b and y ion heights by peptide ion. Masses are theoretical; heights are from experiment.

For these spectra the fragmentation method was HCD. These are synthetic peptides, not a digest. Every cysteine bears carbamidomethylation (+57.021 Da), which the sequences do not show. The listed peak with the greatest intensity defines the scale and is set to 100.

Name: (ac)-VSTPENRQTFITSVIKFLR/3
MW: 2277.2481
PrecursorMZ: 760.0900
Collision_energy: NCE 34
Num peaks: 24
175.119 17 y1
229.118 10 b2
288.203 9 y2
330.166 2 b3
431.779 8 y7^2+
435.271 11 y3
482.303 11 y8^2+
528.259 5 b9^2+
563.366 13 y4
676.450 28 y5
708.859 4 b12^2+
775.519 14 y6
862.004 15 y14^2+
862.551 29 y7
926.526 6 y15^2+
963.599 45 y8
975.052 100 y16^2+
1025.576 16 y17^2+
1055.512 9 b9
1069.092 39 y18^2+
1076.683 13 y9
1202.580 12 b10
1223.751 4 y10
1315.664 4 b11

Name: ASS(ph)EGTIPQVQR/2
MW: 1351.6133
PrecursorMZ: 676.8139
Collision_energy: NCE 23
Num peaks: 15
175.119 2 y1
303.178 4 y2
326.075 1 b3
402.246 3 y3
455.117 2 b4
512.139 1 b5
530.305 2 y4
613.187 2 b6
627.357 100 y5
726.271 5 b7
740.441 10 y6
841.489 5 y7
898.510 9 y8
1027.553 2 y9
1050.450 1 b10

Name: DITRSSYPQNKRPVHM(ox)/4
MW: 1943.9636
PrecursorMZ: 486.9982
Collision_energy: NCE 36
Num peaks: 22
166.053 24 y1
229.118 10 b2
303.112 8 y2
330.669 2 b6^2+
374.866 25 y9^3+
429.221 1 y10^3+
449.240 7 y7^2+
486.267 2 b4
499.233 3 y4
513.269 8 y8^2+
539.276 4 y13^3+
561.795 75 y9^2+
572.958 100 y14^3+
573.299 99 b5
593.980 2 b15^3+
610.653 4 y15^3+
643.327 6 y10^2+
655.334 2 y5
660.331 25 b6
730.359 1 y12^2+
823.394 7 b7
897.472 3 y7

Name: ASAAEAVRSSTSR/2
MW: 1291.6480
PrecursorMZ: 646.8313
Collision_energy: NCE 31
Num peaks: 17
159.076 18 b2
175.119 83 y1
230.114 44 b3
262.151 6 y2
301.151 29 b4
430.193 25 b5
432.238 100 y8^2+
450.231 13 y4
501.230 13 b6
532.278 10 y10^2+
537.263 43 y5
567.797 13 y11^2+
600.299 16 b7
756.400 24 b8
930.464 15 b10
1031.512 17 b11
1118.544 52 b12

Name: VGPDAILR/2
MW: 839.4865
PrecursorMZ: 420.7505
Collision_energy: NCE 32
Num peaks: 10
157.097 10 b2
175.119 21 y1
288.203 13 y2
342.706 62 y6^2+
371.216 5 y7^2+
401.287 19 y3
472.324 61 y4
587.351 100 y5
684.404 27 y6
741.425 72 y7

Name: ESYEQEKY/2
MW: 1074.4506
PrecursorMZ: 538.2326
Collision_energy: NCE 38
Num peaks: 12
182.081 42 y1
217.082 17 b2
310.176 100 y2
380.145 8 b3
430.195 3 y6^2+
439.219 29 y3
509.188 2 b4
567.277 26 y4
637.246 5 b5
696.320 42 y5
859.383 17 y6
946.415 10 y7